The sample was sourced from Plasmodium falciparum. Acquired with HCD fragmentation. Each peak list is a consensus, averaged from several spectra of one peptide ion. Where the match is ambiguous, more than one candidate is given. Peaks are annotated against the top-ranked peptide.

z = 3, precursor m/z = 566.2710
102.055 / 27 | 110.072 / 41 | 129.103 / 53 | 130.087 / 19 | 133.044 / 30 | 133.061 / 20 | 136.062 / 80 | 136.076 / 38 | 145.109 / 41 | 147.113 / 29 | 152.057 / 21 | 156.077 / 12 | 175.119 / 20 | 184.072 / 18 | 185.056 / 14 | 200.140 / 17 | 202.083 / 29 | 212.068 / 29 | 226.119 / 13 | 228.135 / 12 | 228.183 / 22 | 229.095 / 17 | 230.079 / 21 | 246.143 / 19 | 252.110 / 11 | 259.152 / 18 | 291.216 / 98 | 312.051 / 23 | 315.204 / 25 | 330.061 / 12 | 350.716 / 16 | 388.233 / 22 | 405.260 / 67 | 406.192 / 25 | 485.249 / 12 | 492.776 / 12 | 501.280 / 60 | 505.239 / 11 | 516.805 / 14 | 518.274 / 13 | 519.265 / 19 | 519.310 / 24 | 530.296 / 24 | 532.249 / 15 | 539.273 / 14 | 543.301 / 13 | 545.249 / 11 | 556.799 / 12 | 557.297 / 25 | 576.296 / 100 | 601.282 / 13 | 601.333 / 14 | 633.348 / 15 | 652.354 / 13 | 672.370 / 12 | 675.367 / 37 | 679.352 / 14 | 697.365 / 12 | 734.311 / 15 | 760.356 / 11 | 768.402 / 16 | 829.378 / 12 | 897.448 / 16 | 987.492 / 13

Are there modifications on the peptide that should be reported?
Yes, it carries an iTRAQ 4-plex tag on the N-terminus, carbamidomethylation on C2, carbamidomethylation on C6 and an iTRAQ 4-plex tag on K12.

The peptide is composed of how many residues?
A total of 12 residues.

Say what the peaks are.
- y1 +K[iTRAQ4plex], 291.216
- y2 +N, 405.260
- y3 +N, 519.310
- y4 +N, 633.348
- b2 +[iTRAQ4plex]-TC[Carbamidomethyl], 406.192
- b4 +IG, 576.296
- b5 +V, 675.367
- y2-NH3, 388.233
- immonium C(cam), 133.044
- intact tag, 145.109

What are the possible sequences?
[iTRAQ4plex]-TC[Carbamidomethyl]IGVC[Carbamidomethyl]DNNNNK[iTRAQ4plex], secure, 99%

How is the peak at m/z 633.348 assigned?
You are looking at y4 at m/z 633.348, which corresponds to the last 4 residues (NNNK), charge 1+.

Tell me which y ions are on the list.
y1, y2, y3 and y4.

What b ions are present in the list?
b2, b4 and b5.